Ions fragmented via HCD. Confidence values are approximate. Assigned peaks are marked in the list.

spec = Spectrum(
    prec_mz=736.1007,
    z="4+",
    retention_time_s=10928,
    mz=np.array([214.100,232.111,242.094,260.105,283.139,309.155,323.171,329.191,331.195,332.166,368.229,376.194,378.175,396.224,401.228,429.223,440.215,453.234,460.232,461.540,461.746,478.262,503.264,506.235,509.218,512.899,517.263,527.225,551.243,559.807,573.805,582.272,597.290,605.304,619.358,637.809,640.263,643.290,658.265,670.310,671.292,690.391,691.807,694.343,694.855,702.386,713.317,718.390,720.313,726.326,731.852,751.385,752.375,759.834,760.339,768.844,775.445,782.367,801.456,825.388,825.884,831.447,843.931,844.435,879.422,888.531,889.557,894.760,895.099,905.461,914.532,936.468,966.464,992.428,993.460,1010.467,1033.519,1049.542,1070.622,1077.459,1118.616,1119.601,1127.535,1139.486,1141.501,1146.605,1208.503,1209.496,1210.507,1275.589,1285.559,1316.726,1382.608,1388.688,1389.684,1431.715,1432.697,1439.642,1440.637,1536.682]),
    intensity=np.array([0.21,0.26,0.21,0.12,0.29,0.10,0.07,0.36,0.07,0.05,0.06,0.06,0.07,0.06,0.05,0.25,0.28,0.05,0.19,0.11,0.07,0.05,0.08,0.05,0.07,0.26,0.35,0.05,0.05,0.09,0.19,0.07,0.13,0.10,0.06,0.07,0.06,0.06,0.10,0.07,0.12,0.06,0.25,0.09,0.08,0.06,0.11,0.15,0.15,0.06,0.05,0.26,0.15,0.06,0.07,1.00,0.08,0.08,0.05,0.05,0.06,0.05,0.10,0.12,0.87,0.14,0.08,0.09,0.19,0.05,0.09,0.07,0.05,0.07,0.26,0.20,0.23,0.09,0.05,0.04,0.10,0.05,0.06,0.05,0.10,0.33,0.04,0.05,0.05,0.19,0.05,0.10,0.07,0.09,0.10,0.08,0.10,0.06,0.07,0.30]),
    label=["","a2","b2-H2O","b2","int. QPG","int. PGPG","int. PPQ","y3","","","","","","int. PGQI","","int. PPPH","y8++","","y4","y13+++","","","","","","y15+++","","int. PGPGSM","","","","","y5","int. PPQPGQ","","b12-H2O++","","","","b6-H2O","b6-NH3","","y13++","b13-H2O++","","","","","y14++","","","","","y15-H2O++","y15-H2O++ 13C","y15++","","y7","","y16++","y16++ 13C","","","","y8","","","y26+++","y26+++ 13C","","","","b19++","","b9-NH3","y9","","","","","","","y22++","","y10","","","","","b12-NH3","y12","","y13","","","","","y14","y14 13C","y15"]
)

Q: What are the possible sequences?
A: QMPPPHPPQPGQIPGPGSMMPGQHMPGR, 0.99